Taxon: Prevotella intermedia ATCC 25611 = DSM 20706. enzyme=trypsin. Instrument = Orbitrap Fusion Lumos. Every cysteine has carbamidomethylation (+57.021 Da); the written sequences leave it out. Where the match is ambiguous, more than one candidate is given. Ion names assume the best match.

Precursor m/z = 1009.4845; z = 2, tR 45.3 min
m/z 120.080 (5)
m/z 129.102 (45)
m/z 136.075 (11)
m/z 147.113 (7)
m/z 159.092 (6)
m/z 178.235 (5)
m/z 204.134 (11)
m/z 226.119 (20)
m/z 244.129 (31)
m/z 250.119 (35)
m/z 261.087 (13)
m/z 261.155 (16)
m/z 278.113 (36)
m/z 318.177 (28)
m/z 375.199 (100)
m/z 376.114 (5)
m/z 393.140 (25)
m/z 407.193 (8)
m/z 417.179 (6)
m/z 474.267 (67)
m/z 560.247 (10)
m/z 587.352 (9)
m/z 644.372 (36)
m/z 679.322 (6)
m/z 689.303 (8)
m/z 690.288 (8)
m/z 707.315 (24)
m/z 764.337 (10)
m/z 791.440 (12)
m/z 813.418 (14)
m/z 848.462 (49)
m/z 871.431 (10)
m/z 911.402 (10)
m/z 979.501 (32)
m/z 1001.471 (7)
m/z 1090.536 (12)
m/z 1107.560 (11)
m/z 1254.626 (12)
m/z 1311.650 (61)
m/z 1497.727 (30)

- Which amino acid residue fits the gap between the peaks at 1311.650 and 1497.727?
  Gap of 186.077 observed, consistent with residue mass 186.079 for tryptophan (W).

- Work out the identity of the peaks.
  375.199: y_5+
474.267: y_6+
1311.650: y_14+
848.462: y_10+
129.102: y_1-H2O+
278.113: b_2+
644.372: y_8+
250.119: a_2+
979.501: y_11+
244.129: y_3-NH3+
1497.727: y_15+
318.177: y_4+
393.140: b_3+
707.315: b_5+
261.155: y_3+
813.418: y_16++
261.087: b_2-NH3+
1090.536: y_12-NH3+
791.440: y_9+
1254.626: y_13+
204.134: y_2+
136.075: immonium Y
1107.560: y_12+
764.337: b_6+
911.402: b_7+
587.352: y_7+
689.303: b_5-H2O+
690.288: b_5-NH3+
407.193: internal YDK
147.113: y_1+
679.322: a_5+
159.092: immonium W
376.114: b_3-NH3+
120.080: immonium F

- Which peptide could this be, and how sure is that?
  NYDKWGFQMGFGIVGGGGK (0.99)

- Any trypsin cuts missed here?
  Yes, 1: after K4.

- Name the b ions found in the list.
  b2, b3, b5, b6 and b7.

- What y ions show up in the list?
  y1, y2, y3, y4, y5, y6, y7, y8, y9, y10, y11, y12, y13, y14, y15 and y16.